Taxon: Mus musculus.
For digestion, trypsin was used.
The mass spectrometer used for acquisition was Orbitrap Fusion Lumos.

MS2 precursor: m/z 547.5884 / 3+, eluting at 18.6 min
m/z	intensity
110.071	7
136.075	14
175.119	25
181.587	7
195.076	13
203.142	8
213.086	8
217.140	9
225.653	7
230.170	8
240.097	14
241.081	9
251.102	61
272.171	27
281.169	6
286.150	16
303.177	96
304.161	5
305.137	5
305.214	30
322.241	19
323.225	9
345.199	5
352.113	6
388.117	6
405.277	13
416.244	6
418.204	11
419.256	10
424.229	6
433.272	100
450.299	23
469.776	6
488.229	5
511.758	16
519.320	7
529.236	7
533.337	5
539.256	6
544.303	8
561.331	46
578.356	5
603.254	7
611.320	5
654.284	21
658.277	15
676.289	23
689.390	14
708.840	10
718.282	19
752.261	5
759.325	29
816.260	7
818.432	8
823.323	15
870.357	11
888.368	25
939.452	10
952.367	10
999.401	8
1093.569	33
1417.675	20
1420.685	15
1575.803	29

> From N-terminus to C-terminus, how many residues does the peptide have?
Residues: 10.

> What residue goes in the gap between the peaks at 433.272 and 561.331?
The difference is 128.059, which corresponds to glutamine (Q), residue mass 128.059.

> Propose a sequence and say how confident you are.
* [TMTpro]-QQQEM[Oxidation]EEDQR (confident, 99%)

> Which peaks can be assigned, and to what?
175.119 y1 +R, 303.177 y2 +Q, 418.204 y3 +D, 676.289 y5 +EE, 823.323 y6 +M[Oxidation], 952.367 y7 +E, 433.272 b1 +[TMTpro]-Q, 561.331 b2 +Q, 689.390 b3 +Q, 818.432 b4 +E, 286.150 y2-NH3, 529.236 y4-H2O, 658.277 y5-H2O, 759.325 y6-CH4SO, 888.368 y7-CH4SO, 544.303 b2-NH3, 405.277 a1, 533.337 a2, 305.214 cleaved tag

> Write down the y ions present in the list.
y1, y2, y3, y5, y6 and y7.

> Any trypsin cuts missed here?
Missed cleavages: none.

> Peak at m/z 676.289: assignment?
The peak at m/z 676.289 is the ion y5, which here means the last 5 residues (EEDQR), charge 1+.